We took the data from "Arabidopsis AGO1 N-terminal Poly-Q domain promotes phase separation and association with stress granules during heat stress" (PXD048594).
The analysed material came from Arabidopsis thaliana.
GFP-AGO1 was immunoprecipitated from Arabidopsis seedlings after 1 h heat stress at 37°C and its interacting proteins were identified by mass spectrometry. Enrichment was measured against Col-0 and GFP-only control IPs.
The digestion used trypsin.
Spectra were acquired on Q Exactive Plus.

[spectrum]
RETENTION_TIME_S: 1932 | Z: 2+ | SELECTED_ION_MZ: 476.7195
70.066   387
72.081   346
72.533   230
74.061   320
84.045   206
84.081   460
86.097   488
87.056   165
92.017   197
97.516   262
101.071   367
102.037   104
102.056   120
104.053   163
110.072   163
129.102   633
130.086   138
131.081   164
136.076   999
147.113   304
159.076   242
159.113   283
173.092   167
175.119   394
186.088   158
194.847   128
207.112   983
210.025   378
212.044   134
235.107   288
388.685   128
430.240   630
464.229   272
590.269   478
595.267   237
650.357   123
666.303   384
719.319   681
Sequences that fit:
1. TGQAMGTMR: secure, 99%
Modified residues: none | Elemental formula: C36H65N13O13S2 | Calculated monoisotopic mass: 951.4266 Da | Intensity explained: 23% | Backbone bonds with an ion: 5 of 8 | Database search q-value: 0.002 | Measured neutral mass: 951.424 Da
Peak identities: y1 175.12, y4 464.23, y5 595.27, y6 666.30, b2 159.08, y7-18^2 388.69, a1 74.06, a2 131.08, imm. Q-17 84.05, imm. Q 101.07, imm. M 104.05